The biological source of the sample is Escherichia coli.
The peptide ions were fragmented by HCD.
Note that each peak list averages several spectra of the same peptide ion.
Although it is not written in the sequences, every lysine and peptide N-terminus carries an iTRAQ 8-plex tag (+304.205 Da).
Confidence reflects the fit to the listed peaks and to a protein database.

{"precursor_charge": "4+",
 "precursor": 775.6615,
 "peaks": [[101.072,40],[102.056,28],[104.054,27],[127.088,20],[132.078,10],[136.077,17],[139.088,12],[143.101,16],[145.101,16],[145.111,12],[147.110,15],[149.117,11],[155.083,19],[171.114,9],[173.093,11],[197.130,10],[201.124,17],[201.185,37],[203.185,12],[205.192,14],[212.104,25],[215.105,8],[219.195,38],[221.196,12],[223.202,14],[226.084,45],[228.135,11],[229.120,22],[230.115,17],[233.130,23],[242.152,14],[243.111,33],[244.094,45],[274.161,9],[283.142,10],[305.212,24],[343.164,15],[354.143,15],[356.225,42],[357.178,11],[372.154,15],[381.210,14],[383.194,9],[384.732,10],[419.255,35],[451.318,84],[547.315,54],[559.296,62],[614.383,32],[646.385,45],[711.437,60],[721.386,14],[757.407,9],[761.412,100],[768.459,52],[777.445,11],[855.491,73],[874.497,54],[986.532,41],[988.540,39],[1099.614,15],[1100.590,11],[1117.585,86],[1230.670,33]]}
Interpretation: NQVDINEIQTAVENQLMSGPYK (0.99)
Explained intensity: 78%
Residues whose order the peaks leave open: Q9-Q15
Peak assignments: y1 +K at 451.318; y2 +Y at 614.383; y3 +P at 711.437; y3(2+) at 356.225; y4 +G at 768.459; y4(2+) at 384.732; y5 +S at 855.491; y6 +M at 986.532; y7 +L at 1099.614; b1 +N at 419.255; b2 +Q at 547.315; b3 +V at 646.385; b4 +D at 761.412; b5 +I at 874.497; b6 +N at 988.540; b7 +E at 1117.585; b8 +I at 1230.670; int. GP-28 at 127.088; int. TA-28 at 145.101; int. GP at 155.083; int. AV at 171.114; int. TA at 173.093; int. DI-28 at 201.124; int. QT-18 at 212.104; int. VD at 215.105; int. NE-18 at 226.084; int. QV at 228.135; int. DI at 229.120; int. QT at 230.115; int. IQ at 242.152; int. NQ at 243.111; int. NE at 244.094; int. QVD at 343.164; int. ENQ-18 at 354.143; int. INE at 357.178; int. ENQ at 372.154; immonium Q at 101.072; immonium E at 102.056; immonium M at 104.054; immonium Y at 136.077; intact tag at 305.212